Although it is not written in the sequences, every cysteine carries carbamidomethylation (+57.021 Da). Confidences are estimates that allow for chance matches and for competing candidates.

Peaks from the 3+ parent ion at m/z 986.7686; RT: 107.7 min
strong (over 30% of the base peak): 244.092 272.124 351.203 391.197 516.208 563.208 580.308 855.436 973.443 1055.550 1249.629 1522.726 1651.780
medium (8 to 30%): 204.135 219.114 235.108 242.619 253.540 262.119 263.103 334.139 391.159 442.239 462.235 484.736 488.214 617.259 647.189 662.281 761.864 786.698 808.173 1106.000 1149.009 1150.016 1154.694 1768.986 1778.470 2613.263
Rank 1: VGDFNESTYYMEGDTGHTVFQTQFGK (probable, 90%)
Modified residues: none
Theoretical neutral mass: 2957.2814 Da
Precursor error: +0.9 ppm
Protein: Beta-ureidopropionase (UPB1, A0A671XIF1)
Protein positions: 201-226
Taxon: Sparus aurata
Precursor neutral mass: 2957.284 Da
Assignments:
204.135,y2
235.108,int. DF-CO
244.092,int. NE
262.119,int. FN
263.103,int. DF
272.124,b3
351.203,y3
391.159,int. FNE
462.235,y4-NH3
516.208,b5-NH3
580.308,y5
662.281,b6
761.864,y14 2+
855.436,y7
973.443,y17 2+
1055.550,y9
1149.009,y20 2+
1249.629,y11
1522.726,y14
1651.780,y15

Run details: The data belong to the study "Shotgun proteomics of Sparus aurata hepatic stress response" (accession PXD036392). This one is from Sparus aurata. Recorded for this sample: material: liver; trial: hypoxia; time: 48 h. Enzyme: trypsin. Acquisition was done on Q Exactive.